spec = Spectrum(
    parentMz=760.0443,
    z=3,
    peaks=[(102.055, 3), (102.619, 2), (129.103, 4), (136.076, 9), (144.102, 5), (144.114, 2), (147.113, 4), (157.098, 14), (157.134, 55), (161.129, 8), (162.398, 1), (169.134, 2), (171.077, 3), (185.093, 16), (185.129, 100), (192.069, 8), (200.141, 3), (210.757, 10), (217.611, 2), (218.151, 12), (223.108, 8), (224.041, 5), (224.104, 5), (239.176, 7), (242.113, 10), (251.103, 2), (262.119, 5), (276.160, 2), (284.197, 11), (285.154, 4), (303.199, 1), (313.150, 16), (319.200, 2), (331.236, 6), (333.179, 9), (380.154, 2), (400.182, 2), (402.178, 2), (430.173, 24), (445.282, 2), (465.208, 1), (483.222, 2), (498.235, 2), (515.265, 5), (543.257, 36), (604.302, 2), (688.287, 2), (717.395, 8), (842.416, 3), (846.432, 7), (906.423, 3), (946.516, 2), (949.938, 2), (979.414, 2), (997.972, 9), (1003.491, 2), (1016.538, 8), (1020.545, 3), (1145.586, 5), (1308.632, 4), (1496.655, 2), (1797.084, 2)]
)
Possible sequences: not identified

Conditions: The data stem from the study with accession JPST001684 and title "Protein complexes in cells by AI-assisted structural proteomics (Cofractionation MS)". Taxon: Bacillus subtilis subsp. subtilis str. 168. Protein digestion was performed with trypsin. The data come from Q Exactive.